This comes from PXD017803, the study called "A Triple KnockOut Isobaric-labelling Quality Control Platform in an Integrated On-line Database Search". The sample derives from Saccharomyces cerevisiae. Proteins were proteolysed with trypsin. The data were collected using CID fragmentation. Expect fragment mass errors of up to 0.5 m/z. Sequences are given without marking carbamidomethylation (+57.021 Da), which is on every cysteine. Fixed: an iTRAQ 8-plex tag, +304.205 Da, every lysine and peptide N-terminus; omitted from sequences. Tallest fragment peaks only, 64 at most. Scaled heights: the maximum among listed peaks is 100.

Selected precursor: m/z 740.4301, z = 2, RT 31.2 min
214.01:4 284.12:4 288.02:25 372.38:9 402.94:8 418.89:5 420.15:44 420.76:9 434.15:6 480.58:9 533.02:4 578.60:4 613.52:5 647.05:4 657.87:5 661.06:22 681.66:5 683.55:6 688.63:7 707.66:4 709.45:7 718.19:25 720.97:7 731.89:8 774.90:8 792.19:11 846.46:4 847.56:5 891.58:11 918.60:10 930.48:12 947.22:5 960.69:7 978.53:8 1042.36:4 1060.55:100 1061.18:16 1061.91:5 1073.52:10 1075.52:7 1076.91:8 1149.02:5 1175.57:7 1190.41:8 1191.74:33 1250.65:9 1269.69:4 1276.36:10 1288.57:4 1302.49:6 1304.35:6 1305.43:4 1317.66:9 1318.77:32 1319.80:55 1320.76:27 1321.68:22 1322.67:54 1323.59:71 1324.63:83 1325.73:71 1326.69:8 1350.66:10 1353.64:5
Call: DLQMVSLTLR
Confidence: 0.99
Monoisotopic mass: 1478.8434 Da
Precursor error: +1.5 ppm
Intensity explained: 26%
Species: Saccharomyces cerevisiae
Precursor neutral mass: 1478.846 Da
Fragment annotation:
y2: 288.02
b1: 420.15
b2: 533.02
b3: 661.06
b4: 792.19
b5: 891.58
y8-17: 930.48
y8: 947.22
b6: 978.53
y9-18: 1042.36
y9: 1060.55
b7-18: 1073.52
b8-17: 1175.57
b9-17: 1288.57